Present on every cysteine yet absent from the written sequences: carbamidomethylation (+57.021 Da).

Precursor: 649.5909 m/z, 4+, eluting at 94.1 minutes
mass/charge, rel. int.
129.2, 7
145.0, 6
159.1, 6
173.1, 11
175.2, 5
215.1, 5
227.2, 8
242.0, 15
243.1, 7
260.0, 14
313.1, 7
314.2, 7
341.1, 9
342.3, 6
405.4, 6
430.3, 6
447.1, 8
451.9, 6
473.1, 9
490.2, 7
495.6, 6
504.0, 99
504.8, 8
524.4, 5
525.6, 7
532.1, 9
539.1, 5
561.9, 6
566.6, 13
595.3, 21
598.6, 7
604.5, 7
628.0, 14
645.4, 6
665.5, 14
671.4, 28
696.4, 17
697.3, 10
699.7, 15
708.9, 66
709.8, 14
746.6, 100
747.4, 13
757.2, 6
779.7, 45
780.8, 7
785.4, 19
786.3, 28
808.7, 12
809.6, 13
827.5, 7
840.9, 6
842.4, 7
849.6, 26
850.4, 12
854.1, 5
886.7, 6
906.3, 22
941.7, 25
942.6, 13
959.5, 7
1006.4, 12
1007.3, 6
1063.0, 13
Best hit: DGSVLLEALKGDLYDFRTENIAR [0.99]
Formula: C114H183N31O38
Calculated mass: 2594.3340 Da
Precursor error: +0.2 ppm
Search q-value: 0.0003
Labelled peaks: 145.0 (a2), 173.1 (b2), 175.2 (y1), 242.0 (b3-H2O), 260.0 (b3), 341.1 (y3-H2O or b4-H2O), 430.3 (y7^2), 473.1 (y4), 504.0 (y8^2), 566.6 (y14^3), 628.0 (y16^3), 696.4 (b7-H2O), 697.3 (b7-H2O iso1), 699.7 (y11^2), 708.9 (y18^3), 746.6 (y19^3 or b20^3), 779.7 (y20^3), 785.4 (b8 or y13^2), 786.3 (b15-H2O^2), 808.7 (y21^3), 842.4 (y7-NH3), 849.6 (y14^2), 906.3 (y15^2), 941.7 (y16^2), 1006.4 (y8), 1007.3 (y8 iso1), 1063.0 (y18^2)

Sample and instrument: Source organism: Methylorubrum extorquens PA1. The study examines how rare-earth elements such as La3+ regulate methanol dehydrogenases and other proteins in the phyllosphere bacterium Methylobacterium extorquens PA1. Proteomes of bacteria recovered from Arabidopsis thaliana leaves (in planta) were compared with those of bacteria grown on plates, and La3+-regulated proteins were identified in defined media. Recorded for this sample: strain: PA1; material: bacterial cells. enzyme=trypsin. The spectra come from Orbitrap Fusion, and fragmentation was by HCD. The fragment scans are low resolution (about ±0.5 m/z).